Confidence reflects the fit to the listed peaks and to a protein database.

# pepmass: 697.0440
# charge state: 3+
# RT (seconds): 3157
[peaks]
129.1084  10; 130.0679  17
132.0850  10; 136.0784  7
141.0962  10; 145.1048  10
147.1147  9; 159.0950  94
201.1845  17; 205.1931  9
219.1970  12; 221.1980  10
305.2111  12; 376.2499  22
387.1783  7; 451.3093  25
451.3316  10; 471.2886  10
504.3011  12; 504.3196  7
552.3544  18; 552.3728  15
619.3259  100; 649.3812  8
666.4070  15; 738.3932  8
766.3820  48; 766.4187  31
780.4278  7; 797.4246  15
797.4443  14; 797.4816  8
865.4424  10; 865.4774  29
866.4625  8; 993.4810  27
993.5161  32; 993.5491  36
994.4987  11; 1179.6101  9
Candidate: (+304.21)-AQDFVQWLMNTK(+304.21), almost certain, 99%
Modifications: an iTRAQ 8-plex tag on the N-terminus and an iTRAQ 8-plex tag on K12 | Mass error: -8.9 ppm | Matched intensity: 43% | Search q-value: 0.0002
What each peak is: 451.3093 -> y1 | 552.3728 -> y2 | 666.4070 -> y3 | 797.4443 -> y4 | 376.2499 -> b1 | 504.3011 -> b2 | 619.3259 -> b3 | 766.4187 -> b4 | 865.4774 -> b5 | 993.5161 -> b6 | 1179.6101 -> b7 | 649.3812 -> y3-NH3 | 780.4278 -> y4-NH3 | 305.2111 -> intact tag

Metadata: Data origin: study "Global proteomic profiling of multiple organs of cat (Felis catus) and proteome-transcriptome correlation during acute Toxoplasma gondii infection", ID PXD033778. Origin (species): Felis catus. Conditions of this sample: time: 7 days post-infection. The digest was prepared with trypsin. The instrument used was TripleTOF 5600.